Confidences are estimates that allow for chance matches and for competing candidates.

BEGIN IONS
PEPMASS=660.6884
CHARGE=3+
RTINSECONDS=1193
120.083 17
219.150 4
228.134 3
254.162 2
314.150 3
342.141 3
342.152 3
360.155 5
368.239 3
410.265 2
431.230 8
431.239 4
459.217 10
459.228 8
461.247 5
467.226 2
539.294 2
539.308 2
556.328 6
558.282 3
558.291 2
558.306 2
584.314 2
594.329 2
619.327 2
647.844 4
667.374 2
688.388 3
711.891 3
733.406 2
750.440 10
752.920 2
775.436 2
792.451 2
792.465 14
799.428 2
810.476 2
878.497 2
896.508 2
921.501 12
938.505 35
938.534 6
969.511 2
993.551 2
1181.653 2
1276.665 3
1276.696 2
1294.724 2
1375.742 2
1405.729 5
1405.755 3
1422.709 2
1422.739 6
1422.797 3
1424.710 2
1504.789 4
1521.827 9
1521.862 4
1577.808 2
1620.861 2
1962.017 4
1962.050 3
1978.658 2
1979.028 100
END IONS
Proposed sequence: [Gln->pyro-Glu]-QTFVVQLQDPREPRRQ
Estimated probability: 90%
Modified residues: cyclisation to pyroglutamate on the N-terminus
Formula: C86H138N28O26
Explained intensity: 31%
Bond coverage: 7 of 15
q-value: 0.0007
Species: Homo sapiens
Observed mass: 1979.043 Da
Peak annotations: 556.328 [y4] | 938.534 [y7] | 647.844 [y10^2] | 1422.739 [y11] | 711.891 [y11^2] | 1521.827 [y12] | 1620.861 [y13] | 360.155 [b3] | 459.228 [b4] | 558.291 [b5] | 799.428 [b7] | 1424.710 [b12] | 539.308 [y4-NH3] | 667.374 [y5-H2O] | 921.501 [y7-NH3] | 461.247 [y7-NH3^2] | 1276.696 [y10-H2O] | 1405.729 [y11-NH3] | 1504.789 [y12-NH3] | 342.141 [b3-H2O] | 431.230 [a4] | 792.451 [int. PREPRR] | 120.083 [imm(F)]

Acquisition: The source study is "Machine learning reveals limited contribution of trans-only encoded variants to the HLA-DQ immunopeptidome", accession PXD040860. Biological source: Homo sapiens. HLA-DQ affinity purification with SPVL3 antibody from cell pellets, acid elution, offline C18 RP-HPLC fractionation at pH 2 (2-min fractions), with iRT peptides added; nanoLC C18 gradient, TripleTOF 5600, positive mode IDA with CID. Recorded for this sample: run type: fraction series; strain: IHW09084; material: HLA-homozygous B lymphoblastoid cells; medium: RPMI with 15% fetal bovine serum and sodium pyruvate; extract: HLA-DQ-bound peptides (SPVL3 antibody affinity eluate); fraction: RP-HPLC fraction 21. No enzymatic digestion preceded the measurement of these peptides. Acquisition was done on TripleTOF 5600.